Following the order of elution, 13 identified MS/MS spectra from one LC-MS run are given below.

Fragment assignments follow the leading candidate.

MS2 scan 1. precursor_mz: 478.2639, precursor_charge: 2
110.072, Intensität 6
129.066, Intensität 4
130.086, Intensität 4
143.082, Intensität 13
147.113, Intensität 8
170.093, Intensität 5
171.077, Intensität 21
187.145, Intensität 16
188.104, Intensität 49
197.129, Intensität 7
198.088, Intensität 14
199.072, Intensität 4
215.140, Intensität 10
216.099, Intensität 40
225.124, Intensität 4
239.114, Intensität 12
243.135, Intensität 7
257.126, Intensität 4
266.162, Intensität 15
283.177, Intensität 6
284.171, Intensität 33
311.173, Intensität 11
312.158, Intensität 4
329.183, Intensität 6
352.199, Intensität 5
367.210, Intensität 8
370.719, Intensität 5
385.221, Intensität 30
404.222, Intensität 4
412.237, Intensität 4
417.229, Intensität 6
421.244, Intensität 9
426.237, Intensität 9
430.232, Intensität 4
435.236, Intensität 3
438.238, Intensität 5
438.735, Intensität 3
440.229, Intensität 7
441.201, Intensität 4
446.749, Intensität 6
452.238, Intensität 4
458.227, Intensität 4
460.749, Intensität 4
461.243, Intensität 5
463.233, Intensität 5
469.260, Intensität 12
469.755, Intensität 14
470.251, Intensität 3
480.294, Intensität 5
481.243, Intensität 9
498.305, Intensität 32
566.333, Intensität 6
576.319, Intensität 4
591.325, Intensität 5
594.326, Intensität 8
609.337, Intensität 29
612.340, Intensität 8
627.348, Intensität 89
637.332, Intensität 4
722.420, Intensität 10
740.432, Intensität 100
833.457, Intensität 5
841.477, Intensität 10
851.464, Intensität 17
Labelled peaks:
147.11 → y1
284.17 → y2
385.22 → y3
498.31 → y4
627.35 → y5
740.43 → y6
370.72 → y6²⁺
841.48 → y7
421.24 → y7²⁺
216.10 → b2
329.18 → b3
458.23 → b4
130.09 → y1-NH3
266.16 → y2-H2O
367.21 → y3-H2O
480.29 → y4-H2O
609.34 → y5-H2O
722.42 → y6-H2O
412.24 → y7-H2O²⁺
198.09 → b2-H2O
199.07 → b2-NH3
311.17 → b3-H2O
312.16 → b3-NH3
441.20 → b4-NH3
188.10 → a2
430.23 → a4
469.26 → prec-H2O²⁺
469.76 → prec-NH3²⁺
187.15 → internal TL-CO
197.13 → internal TL-H2O
215.14 → internal TL
225.12 → internal LE-H2O
239.11 → internal TH
243.14 → internal LE
352.20 → internal ITH
481.24 → internal EITH
110.07 → imm. H
Proposed peptide: NTLEITHK
Confidence: 99%
Error: -0.2 ppm
Precursor neutral mass: 954.513 Da

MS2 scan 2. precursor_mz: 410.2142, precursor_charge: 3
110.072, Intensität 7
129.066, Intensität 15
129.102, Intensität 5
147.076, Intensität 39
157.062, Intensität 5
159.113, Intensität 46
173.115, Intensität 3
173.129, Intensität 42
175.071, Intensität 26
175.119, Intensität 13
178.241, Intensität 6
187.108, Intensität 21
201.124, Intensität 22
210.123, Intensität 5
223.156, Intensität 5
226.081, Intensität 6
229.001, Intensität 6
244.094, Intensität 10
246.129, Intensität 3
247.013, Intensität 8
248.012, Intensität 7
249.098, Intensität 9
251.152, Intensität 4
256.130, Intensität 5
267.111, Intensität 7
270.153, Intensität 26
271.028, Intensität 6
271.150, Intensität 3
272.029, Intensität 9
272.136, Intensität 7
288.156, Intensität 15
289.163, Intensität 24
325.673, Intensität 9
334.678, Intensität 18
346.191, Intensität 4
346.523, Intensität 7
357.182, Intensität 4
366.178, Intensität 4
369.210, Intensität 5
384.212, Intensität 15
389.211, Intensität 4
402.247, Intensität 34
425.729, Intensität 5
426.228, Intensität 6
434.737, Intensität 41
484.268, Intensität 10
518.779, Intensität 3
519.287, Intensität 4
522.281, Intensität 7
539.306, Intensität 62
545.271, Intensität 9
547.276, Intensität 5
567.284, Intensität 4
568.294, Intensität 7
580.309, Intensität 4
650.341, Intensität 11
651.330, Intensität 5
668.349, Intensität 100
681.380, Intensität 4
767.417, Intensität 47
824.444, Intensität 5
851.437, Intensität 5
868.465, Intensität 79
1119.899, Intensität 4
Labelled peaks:
175.12 → y1
289.16 → y2
402.25 → y3
539.31 → y4
270.15 → y4²⁺
668.35 → y5
334.68 → y5²⁺
767.42 → y6
384.21 → y6²⁺
868.47 → y7
434.74 → y7²⁺
484.27 → y8²⁺
175.07 → b2
271.15 → y2-H2O
272.14 → y2-NH3
522.28 → y4-NH3
650.34 → y5-H2O
325.67 → y5-H2O²⁺
851.44 → y7-NH3
425.73 → y7-H2O²⁺
518.78 → y9-H2O²⁺
157.06 → b2-H2O
244.09 → b3-H2O
147.08 → a2
159.11 → internal SV-CO
173.13 → internal VT-CO
187.11 → internal SV
201.12 → internal VT
223.16 → internal HI-CO
249.10 → internal EH-H2O
251.15 → internal HI
267.11 → internal EH
288.16 → internal SVT
366.18 → internal VEH
110.07 → imm. H
426.23 → y7-H2O²⁺+i
Proposed peptide: SSSVTVEHINR
Confidence: 99%
Error: +0.0 ppm
Precursor neutral mass: 1227.621 Da

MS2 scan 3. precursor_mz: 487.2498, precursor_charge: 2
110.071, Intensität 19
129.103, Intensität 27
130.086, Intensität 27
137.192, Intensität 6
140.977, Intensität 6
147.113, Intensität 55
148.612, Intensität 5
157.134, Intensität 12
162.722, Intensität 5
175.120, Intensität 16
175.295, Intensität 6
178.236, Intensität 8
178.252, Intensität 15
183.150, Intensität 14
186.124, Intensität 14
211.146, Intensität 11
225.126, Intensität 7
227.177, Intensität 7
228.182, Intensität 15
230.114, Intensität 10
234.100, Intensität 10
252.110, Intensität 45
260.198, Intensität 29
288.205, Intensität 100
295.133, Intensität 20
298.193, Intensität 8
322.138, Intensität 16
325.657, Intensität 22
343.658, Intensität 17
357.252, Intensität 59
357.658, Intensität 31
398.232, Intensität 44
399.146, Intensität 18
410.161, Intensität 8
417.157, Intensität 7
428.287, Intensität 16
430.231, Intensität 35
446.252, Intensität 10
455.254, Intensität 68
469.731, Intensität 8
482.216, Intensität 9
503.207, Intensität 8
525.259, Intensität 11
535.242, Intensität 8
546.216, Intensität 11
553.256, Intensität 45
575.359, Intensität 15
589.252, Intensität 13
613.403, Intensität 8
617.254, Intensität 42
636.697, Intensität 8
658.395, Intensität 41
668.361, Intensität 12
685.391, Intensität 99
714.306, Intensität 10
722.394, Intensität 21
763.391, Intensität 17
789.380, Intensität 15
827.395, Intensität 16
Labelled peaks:
147.11 → y1
260.20 → y2
357.25 → y3
428.29 → y4
575.36 → y5
722.39 → y6
430.23 → y7²⁺
252.11 → b3
399.15 → b4
546.22 → b5
617.25 → b6
714.31 → b7
357.66 → b7²⁺
827.40 → b8
129.10 → y1-H2O
130.09 → y1-NH3
658.40 → y6-CH4SO
398.23 → y7-CH4SO²⁺
234.10 → b3-H2O
482.22 → b5-CH4SO
553.26 → b6-CH4SO
763.39 → b8-CH4SO
455.25 → prec-CH4SO²⁺
503.21 → internal HM[Oxidation]FA
110.07 → imm. H
Proposed peptide: GGHM[Oxidation]FAPLK
Confidence: 99%
Error: -0.1 ppm
Precursor neutral mass: 972.485 Da

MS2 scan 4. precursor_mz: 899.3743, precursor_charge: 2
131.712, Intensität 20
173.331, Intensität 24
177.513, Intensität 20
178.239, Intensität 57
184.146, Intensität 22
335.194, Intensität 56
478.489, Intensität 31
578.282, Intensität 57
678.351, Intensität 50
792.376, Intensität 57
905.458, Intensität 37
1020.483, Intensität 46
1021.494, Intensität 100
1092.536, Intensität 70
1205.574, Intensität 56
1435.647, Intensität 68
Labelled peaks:
335.19 → y3
578.28 → y5
792.38 → y7
905.46 → y8
1020.48 → y9
1205.57 → y11
Proposed peptide: TDM[Oxidation]GGDNADLDVNESTK
Confidence: 90%
Error: -1.7 ppm
Precursor neutral mass: 1796.734 Da

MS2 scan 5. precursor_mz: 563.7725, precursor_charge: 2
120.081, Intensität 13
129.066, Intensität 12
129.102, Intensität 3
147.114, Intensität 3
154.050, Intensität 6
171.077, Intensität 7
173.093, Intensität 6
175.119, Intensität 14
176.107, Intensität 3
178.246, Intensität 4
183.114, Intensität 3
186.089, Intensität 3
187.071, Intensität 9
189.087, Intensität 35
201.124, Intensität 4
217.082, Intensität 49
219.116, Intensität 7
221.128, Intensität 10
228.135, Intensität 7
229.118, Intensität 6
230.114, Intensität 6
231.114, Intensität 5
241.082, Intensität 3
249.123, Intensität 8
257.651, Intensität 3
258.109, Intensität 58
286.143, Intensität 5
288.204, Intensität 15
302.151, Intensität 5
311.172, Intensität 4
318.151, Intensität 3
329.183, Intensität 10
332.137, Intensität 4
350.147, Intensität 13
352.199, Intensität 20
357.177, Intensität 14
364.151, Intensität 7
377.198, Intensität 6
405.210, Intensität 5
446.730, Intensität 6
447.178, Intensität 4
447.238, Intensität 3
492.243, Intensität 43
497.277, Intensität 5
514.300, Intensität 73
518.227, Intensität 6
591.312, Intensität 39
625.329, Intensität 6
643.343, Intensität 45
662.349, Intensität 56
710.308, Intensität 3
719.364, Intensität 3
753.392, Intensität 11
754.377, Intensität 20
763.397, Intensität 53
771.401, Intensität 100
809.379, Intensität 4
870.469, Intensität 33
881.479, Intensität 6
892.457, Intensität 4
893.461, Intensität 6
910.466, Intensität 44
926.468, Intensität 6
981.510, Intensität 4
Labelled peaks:
175.12 → y1
405.21 → y3
492.24 → y4
591.31 → y5
662.35 → y6
763.40 → y7
910.47 → y8
217.08 → b2
364.15 → b3
892.46 → y8-H2O
446.73 → y8-H2O²⁺
518.23 → b5-H2O
189.09 → a2
120.08 → imm. F
Proposed peptide: SEFTAVSTER
Confidence: 99%
Error: +0.2 ppm
Precursor neutral mass: 1125.530 Da

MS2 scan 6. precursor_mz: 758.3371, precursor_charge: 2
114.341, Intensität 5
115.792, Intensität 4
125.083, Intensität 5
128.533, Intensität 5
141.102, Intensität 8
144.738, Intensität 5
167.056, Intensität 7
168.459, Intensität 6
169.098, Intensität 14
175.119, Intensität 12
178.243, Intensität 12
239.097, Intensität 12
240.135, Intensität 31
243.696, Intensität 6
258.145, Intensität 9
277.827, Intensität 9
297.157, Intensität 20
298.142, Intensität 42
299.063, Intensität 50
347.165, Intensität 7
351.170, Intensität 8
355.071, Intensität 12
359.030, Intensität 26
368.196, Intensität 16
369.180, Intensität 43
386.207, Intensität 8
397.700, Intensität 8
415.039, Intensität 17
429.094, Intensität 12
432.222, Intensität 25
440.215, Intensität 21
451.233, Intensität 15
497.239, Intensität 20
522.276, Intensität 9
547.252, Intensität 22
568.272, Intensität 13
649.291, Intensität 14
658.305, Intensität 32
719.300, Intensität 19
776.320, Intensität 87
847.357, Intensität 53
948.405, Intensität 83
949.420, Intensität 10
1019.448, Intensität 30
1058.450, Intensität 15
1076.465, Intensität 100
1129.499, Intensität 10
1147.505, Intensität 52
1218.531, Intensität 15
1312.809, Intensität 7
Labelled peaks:
175.12 → y1
432.22 → y4
547.25 → y5
719.30 → y7
776.32 → y8
847.36 → y9
948.41 → y10
1019.45 → y11
1076.47 → y12
1147.51 → y13
1218.53 → y14
658.31 → y15²⁺
298.14 → b3
369.18 → b4
440.22 → b5
497.24 → b6
568.27 → b7
1058.45 → y12-H2O
1129.50 → y13-H2O
649.29 → y15-H2O²⁺
351.17 → b4-H2O
141.10 → internal AP-CO
169.10 → internal AP
240.14 → internal APA
297.16 → internal PAAG
368.20 → internal PAAGA
Proposed peptide: [Acetyl]-SAPAAGATAGGDDAADR
Confidence: 99%
Error: -0.1 ppm
Precursor neutral mass: 1514.660 Da

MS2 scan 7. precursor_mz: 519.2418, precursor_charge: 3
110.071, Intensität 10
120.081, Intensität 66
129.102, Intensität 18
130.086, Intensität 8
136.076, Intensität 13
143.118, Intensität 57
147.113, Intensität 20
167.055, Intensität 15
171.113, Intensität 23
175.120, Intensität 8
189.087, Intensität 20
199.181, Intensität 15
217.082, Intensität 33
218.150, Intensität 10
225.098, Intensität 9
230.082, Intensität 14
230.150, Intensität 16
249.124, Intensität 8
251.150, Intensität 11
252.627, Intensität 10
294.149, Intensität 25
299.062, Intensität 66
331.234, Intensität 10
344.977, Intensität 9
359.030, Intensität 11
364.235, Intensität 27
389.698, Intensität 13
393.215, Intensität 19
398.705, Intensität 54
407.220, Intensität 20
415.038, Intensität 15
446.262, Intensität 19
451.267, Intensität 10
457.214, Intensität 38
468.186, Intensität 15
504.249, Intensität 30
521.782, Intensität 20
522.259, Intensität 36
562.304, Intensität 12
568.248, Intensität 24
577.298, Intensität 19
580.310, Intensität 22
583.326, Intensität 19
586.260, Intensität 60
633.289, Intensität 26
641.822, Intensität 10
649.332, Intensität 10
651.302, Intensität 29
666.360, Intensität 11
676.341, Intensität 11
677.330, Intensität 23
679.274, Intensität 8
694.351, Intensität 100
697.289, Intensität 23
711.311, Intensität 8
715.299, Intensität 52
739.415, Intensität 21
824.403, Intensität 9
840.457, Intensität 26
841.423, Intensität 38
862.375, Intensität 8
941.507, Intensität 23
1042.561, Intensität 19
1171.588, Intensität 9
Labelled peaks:
147.11 → y1
294.15 → y2
457.21 → y3
586.26 → y4
715.30 → y5
862.38 → y6
364.24 → b3
451.27 → b4
580.31 → b5
694.35 → b6
841.42 → b7
129.10 → y1-H2O
130.09 → y1-NH3
230.15 → y2-CH4SO
393.22 → y3-CH4SO
522.26 → y4-CH4SO
568.25 → y4-H2O
651.30 → y5-CH4SO
697.29 → y5-H2O
562.30 → b5-H2O
676.34 → b6-H2O
677.33 → b6-NH3
824.40 → b7-NH3
199.18 → a2
666.36 → a6
189.09 → internal SE-CO
217.08 → internal SE
225.10 → internal HS
251.15 → internal IH
468.19 → internal HSEN
110.07 → imm. H
120.08 → imm. F
136.08 → imm. Y
Proposed peptide: LIHSENFEEYM[Oxidation]K
Confidence: 99%
Error: +0.7 ppm
Precursor neutral mass: 1554.704 Da

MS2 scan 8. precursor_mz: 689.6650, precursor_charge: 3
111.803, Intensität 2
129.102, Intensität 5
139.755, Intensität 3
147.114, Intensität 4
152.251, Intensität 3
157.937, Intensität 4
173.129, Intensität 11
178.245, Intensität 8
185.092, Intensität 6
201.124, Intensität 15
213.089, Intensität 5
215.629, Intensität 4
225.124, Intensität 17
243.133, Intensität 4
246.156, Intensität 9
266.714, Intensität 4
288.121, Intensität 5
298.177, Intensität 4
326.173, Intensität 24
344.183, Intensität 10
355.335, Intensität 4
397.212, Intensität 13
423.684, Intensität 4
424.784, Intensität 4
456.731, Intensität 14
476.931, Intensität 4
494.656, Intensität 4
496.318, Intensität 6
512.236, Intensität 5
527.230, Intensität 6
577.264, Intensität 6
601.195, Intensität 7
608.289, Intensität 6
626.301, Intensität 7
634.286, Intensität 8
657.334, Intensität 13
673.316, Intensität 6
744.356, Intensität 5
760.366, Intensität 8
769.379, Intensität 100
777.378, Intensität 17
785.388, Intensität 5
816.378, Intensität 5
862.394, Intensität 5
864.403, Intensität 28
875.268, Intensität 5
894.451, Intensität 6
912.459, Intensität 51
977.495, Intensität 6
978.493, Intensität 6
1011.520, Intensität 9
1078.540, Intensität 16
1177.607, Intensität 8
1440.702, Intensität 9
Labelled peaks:
147.11 → y1
673.32 → y7
744.36 → y8
912.46 → y10
456.73 → y10²⁺
1011.52 → y11
1440.70 → y15
769.38 → y16²⁺
862.39 → y18²⁺
243.13 → b2
344.18 → b3
129.10 → y1-H2O
894.45 → y10-H2O
760.37 → y16-H2O²⁺
225.12 → b2-H2O
326.17 → b3-H2O
397.21 → b4-H2O
512.24 → b5-H2O
777.38 → b8-H2O
173.13 → internal TV-CO
185.09 → internal DP-CO
201.12 → internal TV
213.09 → internal DP
288.12 → internal TAD
298.18 → internal TVP
527.23 → internal PPAC[Carbamidomethyl]T
626.30 → internal PPAC[Carbamidomethyl]TV
Proposed peptide: [Acetyl]-SLTADPPAC[Carbamidomethyl]TVPAAGGSSTHK
Confidence: 90%
Error: -0.3 ppm
Precursor neutral mass: 2065.973 Da

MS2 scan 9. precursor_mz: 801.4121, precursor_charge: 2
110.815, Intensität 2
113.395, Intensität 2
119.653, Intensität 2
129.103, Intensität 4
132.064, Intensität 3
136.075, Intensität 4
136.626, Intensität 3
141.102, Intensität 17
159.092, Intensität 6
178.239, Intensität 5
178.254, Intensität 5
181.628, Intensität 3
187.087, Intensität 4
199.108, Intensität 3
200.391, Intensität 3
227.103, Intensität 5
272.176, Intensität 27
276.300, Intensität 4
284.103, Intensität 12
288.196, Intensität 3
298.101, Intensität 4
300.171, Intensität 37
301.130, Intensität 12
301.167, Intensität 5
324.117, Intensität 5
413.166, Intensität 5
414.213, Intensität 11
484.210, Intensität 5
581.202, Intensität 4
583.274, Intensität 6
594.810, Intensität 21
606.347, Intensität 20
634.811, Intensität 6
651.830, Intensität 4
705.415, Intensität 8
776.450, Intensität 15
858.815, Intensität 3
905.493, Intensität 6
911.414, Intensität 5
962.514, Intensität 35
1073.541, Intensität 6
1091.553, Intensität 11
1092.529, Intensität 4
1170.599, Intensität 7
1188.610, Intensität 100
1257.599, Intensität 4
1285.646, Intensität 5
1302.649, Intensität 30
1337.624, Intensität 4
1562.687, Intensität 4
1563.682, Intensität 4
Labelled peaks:
606.35 → y6
705.42 → y7
776.45 → y8
905.49 → y9
962.51 → y10
1091.55 → y11
1188.61 → y12
594.81 → y12²⁺
1302.65 → y13
651.83 → y13²⁺
300.17 → b2
414.21 → b3
129.10 → y1-H2O
1073.54 → y11-H2O
1170.60 → y12-H2O
272.18 → a2
199.11 → internal PE-CO
227.10 → internal PE
301.13 → internal WN
413.17 → internal PEGE
583.27 → internal PEGEAV
159.09 → imm. W
Proposed peptide: IWNPEGEAVSSATLK
Confidence: 99%
Error: -0.0 ppm
Precursor neutral mass: 1600.810 Da

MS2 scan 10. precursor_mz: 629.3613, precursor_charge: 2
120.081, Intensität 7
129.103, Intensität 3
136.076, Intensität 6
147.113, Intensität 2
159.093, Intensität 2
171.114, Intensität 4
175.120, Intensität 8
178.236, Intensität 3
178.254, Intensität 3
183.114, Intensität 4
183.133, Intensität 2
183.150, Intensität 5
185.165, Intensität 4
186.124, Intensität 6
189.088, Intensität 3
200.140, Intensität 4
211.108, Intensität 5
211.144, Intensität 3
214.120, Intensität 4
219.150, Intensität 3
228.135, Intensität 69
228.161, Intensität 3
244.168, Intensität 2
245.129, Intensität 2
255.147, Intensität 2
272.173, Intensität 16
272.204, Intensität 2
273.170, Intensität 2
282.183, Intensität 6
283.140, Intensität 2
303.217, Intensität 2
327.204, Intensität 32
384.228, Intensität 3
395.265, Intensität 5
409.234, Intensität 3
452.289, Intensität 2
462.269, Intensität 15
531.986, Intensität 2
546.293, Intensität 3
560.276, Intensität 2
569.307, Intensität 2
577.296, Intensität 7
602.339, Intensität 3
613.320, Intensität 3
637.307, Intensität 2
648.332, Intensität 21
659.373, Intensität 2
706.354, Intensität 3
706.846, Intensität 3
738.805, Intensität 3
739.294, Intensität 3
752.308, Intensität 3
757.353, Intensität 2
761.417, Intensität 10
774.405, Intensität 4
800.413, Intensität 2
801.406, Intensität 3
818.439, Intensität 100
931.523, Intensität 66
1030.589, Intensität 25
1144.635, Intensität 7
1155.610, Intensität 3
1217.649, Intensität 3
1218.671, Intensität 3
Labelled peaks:
175.12 → y1
462.27 → y4
577.30 → y5
648.33 → y6
761.42 → y7
818.44 → y8
931.52 → y9
1030.59 → y10
1144.64 → y11
228.14 → b2
327.20 → b3
801.41 → y8-NH3
211.11 → b2-NH3
200.14 → a2
171.11 → internal IG
186.12 → internal NV-CO
189.09 → internal ST
214.12 → internal NV
384.23 → internal NVIG
Proposed peptide: INVIGLADSTVR
Confidence: 99%
Error: -0.6 ppm
Precursor neutral mass: 1256.708 Da

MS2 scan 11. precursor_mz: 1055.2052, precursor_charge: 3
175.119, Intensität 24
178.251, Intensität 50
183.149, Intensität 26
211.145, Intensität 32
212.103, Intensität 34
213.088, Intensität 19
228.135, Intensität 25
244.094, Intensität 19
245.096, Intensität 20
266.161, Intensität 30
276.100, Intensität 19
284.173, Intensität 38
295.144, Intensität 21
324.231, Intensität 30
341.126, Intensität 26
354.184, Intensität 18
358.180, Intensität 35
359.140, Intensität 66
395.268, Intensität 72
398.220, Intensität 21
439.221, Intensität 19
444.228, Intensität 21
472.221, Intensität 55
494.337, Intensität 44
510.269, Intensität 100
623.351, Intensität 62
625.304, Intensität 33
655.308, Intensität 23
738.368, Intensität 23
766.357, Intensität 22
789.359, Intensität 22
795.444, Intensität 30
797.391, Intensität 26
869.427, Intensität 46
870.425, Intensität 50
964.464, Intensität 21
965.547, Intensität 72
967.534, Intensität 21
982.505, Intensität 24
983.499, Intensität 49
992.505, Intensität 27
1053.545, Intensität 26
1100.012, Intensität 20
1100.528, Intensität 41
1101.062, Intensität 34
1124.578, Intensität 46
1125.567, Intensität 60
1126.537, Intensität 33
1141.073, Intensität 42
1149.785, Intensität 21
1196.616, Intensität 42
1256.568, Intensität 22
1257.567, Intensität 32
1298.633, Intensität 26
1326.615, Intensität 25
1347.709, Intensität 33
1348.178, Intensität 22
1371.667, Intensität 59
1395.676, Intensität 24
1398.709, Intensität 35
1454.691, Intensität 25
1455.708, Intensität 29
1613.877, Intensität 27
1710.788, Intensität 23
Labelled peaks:
284.17 → y2
510.27 → y4
623.35 → y5
738.37 → y6
869.43 → y7
982.51 → y8
1053.55 → y9
1124.58 → y10
212.10 → b2
359.14 → b3
472.22 → b4
795.44 → b7
965.55 → b9
266.16 → y2-H2O
1141.07 → y23-NH3²⁺
341.13 → b3-H2O
444.23 → a4
324.23 → internal LPL
358.18 → internal PM[Oxidation]L
395.27 → internal PLIA
494.34 → internal PLIAV
870.43 → y7+i
Proposed peptide: NPM[Oxidation]LPLIAVPTTAGTGSETTAAAIMDLPEHK
Confidence: 90%
Error: -0.1 ppm
Precursor neutral mass: 3162.594 Da

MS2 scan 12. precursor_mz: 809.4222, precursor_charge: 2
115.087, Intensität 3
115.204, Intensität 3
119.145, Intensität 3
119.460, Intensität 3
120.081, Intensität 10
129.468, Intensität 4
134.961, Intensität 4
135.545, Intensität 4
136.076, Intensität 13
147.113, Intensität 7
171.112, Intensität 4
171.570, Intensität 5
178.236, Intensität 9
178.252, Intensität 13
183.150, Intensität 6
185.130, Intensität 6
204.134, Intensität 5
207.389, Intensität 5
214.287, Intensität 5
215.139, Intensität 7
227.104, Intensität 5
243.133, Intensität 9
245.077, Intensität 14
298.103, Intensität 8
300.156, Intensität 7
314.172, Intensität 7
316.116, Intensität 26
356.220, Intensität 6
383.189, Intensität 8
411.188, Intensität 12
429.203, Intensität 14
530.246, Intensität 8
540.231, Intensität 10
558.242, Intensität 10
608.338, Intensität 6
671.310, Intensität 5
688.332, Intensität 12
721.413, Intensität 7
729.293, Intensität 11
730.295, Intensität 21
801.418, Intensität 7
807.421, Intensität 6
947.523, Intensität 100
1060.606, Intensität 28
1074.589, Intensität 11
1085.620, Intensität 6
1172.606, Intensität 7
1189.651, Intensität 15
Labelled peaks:
147.11 → y1
608.34 → y5
947.52 → y8
1060.61 → y9
1189.65 → y10
245.08 → b2
316.12 → b3
429.20 → b4
558.24 → b5
298.10 → b3-H2O
411.19 → b4-H2O
540.23 → b5-H2O
530.25 → a5
185.13 → internal AL
215.14 → internal LE-CO
227.10 → internal PE
243.13 → internal LE
300.16 → internal DAL
314.17 → internal ALE
356.22 → internal LEI
688.33 → internal PELSNF
120.08 → imm. F
Proposed peptide: EDALEIPELSNFLK
Confidence: 99%
Error: +0.1 ppm
Precursor neutral mass: 1616.830 Da

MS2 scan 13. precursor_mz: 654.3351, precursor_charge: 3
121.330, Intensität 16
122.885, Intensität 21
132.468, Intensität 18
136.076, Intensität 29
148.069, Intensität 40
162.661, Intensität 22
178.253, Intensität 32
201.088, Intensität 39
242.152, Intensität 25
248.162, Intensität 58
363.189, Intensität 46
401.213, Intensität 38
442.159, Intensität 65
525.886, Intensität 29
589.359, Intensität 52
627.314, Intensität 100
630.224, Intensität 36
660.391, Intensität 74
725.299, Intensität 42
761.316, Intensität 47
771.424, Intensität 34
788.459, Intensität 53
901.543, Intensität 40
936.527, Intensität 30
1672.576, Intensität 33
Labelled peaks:
248.16 → y2
363.19 → y3
589.36 → y5
660.39 → y6
788.46 → y7
901.54 → y8
761.32 → b6
771.42 → y7-NH3
630.22 → b5-H2O
201.09 → internal AE
242.15 → internal LQ
Proposed peptide: EEC[Carbamidomethyl]QTLVAELQALLDTK
Confidence: 90%
Error: +0.6 ppm
Precursor neutral mass: 1959.983 Da

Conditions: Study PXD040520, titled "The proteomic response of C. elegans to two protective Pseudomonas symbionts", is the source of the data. Biological source: Caenorhabditis elegans. Digestion protease: trypsin. Instrument and fragmentation method: Orbitrap Fusion Lumos, HCD.